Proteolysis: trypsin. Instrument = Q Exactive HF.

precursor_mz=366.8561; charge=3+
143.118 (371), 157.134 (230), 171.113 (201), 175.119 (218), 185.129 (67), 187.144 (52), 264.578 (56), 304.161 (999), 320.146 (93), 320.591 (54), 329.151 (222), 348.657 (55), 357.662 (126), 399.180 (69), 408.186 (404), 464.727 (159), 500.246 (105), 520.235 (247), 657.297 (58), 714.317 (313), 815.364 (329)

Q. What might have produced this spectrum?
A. VALTGHTDER
Confidence: 99%

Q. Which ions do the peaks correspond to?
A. 143.12 [a2]; 157.13 [AL-CO internal]; 171.11 [b2]; 175.12 [y1]; 185.13 [AL internal]; 304.16 [y2]; 320.15 [y5-H2O^2]; 329.15 [y5^2]; 348.66 [y6-H2O^2]; 357.66 [y6^2]; 399.18 [y7-H2O^2]; 408.19 [y7^2]; 464.73 [y8^2]; 500.25 [y9^2]; 520.24 [y4]; 657.30 [y5]; 714.32 [y6]; 815.36 [y7]